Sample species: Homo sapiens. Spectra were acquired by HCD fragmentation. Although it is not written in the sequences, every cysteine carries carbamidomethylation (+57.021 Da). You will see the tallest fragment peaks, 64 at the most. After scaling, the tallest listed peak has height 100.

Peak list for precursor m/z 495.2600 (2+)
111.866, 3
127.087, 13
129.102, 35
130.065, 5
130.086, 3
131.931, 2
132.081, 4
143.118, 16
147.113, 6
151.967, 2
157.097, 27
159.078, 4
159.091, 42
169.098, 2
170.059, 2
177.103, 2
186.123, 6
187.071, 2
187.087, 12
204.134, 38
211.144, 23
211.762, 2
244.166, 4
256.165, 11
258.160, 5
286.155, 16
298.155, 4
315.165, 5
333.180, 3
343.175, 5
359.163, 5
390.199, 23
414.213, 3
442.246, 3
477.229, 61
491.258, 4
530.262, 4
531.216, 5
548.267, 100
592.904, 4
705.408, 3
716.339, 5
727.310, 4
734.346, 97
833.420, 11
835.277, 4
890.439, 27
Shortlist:
- VGVWASGEGK (high)
Modified residues: none
Cleavages seen: 9 of 9
Species: Homo sapiens
Neutral mass: 988.505 Da
Peak annotations:
m/z 147.113: y1
m/z 204.134: y2
m/z 333.180: y3
m/z 390.199: y4
m/z 477.229: y5
m/z 548.267: y6
m/z 734.346: y7
m/z 833.420: y8
m/z 890.439: y9
m/z 157.097: b2
m/z 256.165: b3
m/z 442.246: b4
m/z 130.086: y1-NH3
m/z 186.123: y2-H2O
m/z 315.165: y3-H2O
m/z 530.262: y6-H2O
m/z 716.339: y7-H2O
m/z 359.163: y7-NH3^2
m/z 129.102: a2
m/z 187.071: GE internal
m/z 258.160: VW-CO internal
m/z 286.155: VW internal
m/z 343.175: GVW internal
m/z 414.213: GVWA internal
m/z 159.091: imm W